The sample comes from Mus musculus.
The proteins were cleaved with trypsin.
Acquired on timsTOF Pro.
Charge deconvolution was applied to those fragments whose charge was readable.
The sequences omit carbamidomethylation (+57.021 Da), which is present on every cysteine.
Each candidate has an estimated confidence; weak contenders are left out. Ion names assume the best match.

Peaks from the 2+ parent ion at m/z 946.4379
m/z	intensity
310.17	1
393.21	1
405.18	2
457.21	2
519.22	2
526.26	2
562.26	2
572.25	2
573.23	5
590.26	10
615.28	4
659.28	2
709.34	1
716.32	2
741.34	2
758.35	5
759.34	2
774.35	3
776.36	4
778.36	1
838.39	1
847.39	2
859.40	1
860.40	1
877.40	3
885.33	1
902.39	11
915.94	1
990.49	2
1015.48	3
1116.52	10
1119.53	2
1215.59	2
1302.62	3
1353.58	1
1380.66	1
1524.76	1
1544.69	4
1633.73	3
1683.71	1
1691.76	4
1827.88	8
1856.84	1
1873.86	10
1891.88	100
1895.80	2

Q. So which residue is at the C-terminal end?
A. It is lysine (K).

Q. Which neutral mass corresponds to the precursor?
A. Using (m/z − 1.00728) × 2, the mass is 1890.861 Da.

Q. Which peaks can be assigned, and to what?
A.
310.17	y2 +YK
457.21	y3 +M[Oxidation]
615.28	y5 +SA
716.32	y6 +T
902.39	y8 +EG
1015.48	y9 +I
1116.52	y10 +T
1215.59	y11 +V
1302.62	y12 +S
1691.76	y16
405.18	b4
519.22	b5 +N
590.26	b6 +A
776.36	b8 +SV
877.40	b9 +T
990.49	b10 +I
1119.53	b11 +E
393.21	y3-CH4SO
838.39	y8-CH4SO
526.26	b6-CH4SO
572.25	b6-H2O
573.23	b6-NH3
659.28	b7-H2O
758.35	b8-H2O
759.34	b8-NH3
859.40	b9-H2O
562.26	a6
1891.88	parent
860.40	b9-H2O isotope

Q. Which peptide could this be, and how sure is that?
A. SLGM[Oxidation]NASVTIEGTSAM[Oxidation]YK
Estimated confidence: confident, 99%